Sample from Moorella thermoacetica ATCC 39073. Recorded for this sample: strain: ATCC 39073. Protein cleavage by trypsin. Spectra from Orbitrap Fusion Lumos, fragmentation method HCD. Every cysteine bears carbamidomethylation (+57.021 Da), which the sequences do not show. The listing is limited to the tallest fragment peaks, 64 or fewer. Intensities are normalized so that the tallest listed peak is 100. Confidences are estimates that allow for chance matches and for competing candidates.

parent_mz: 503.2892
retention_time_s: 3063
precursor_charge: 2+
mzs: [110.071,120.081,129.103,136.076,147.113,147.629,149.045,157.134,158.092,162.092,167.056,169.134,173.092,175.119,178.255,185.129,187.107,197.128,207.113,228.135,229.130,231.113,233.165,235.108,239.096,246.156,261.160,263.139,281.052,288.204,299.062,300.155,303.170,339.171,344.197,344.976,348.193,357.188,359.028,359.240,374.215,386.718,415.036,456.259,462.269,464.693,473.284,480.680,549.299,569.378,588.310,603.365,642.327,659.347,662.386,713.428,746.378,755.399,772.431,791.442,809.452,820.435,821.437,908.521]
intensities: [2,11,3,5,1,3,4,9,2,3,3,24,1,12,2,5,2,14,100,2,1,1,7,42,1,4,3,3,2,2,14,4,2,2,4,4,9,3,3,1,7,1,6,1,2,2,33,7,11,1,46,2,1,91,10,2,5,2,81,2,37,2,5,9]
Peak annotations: 809.452 y7, 169.134 a2, 197.128 b2, 175.119 y1, 120.081 imm F, 549.299 y5, 662.386 y6, 348.193 int FLS, 908.521 y8, 344.197 b3, 288.204 y2, 462.269 y4, 791.442 y7-18, 158.092 y1-17
Leading candidate: PVFLSSSIR
Match probability: 0.99
Matched intensity: 22%
Observed mass: 1004.564 Da
Residues the ladder does not order: none